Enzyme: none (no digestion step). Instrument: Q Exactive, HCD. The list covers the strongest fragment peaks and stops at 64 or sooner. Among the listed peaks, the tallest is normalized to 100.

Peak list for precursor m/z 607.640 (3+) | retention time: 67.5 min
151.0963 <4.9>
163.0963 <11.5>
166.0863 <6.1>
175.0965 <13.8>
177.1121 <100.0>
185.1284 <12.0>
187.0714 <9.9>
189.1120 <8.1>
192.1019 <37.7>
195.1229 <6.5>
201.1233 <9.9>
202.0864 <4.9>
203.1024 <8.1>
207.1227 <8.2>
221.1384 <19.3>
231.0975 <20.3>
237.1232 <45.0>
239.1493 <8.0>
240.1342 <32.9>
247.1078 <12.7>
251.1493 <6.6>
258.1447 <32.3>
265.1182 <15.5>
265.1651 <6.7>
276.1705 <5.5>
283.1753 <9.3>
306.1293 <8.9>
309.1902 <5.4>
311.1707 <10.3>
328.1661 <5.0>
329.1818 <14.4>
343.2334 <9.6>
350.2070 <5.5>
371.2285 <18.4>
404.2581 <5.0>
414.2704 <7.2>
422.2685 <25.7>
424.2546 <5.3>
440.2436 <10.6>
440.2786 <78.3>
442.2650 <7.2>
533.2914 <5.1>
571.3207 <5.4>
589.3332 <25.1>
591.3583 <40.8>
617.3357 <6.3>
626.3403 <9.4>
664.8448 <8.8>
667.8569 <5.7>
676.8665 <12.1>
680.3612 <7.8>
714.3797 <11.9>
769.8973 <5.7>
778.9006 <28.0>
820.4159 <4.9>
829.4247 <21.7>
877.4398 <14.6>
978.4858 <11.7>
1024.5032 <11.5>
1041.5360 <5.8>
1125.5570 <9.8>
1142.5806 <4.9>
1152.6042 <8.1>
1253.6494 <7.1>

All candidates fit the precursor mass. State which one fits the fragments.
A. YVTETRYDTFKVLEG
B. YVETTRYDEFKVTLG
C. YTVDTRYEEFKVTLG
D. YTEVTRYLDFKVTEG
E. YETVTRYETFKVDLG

The answer is YTEVTRYLDFKVTEG, option D. Matched fragment ions of the b and y series: 2 for A, 2 for B, 3 for C, 8 for D and 3 for E.

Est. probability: 0.99
Fragment matches: 187.07 y2-H2O, 237.12 a2, 247.11 b2-H2O, 258.14 y5-H2O 2+, 265.12 b2, 306.13 y3, 533.29 y5, 664.84 y11 2+, 680.36 y6, 714.38 y12 2+, 769.90 y13-H2O 2+, 778.90 y13 2+, 820.42 y14-H2O 2+, 829.42 y14 2+